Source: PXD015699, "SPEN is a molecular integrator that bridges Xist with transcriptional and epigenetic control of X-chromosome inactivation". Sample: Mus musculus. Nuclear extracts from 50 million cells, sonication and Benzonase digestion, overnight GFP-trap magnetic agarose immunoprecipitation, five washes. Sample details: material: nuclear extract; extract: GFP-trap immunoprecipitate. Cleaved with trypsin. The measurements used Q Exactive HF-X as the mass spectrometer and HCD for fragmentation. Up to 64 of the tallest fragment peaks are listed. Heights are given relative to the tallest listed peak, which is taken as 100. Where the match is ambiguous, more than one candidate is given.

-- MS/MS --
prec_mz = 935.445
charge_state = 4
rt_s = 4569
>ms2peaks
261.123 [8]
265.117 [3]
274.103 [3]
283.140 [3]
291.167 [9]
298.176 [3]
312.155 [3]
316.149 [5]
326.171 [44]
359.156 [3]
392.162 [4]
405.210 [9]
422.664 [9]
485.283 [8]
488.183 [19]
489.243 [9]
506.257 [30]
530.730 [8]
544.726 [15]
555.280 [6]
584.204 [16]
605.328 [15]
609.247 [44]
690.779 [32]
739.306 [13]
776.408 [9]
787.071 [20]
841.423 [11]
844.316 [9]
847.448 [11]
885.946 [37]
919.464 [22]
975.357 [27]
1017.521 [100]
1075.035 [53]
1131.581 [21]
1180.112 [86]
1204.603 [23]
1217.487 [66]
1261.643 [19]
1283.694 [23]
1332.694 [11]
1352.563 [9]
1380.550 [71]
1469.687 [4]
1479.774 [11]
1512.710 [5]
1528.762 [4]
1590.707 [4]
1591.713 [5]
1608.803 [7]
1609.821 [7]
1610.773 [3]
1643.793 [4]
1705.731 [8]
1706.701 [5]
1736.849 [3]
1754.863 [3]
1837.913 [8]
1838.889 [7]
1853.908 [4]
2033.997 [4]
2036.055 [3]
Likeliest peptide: unassigned
Precursor neutral mass: 3737.751 Da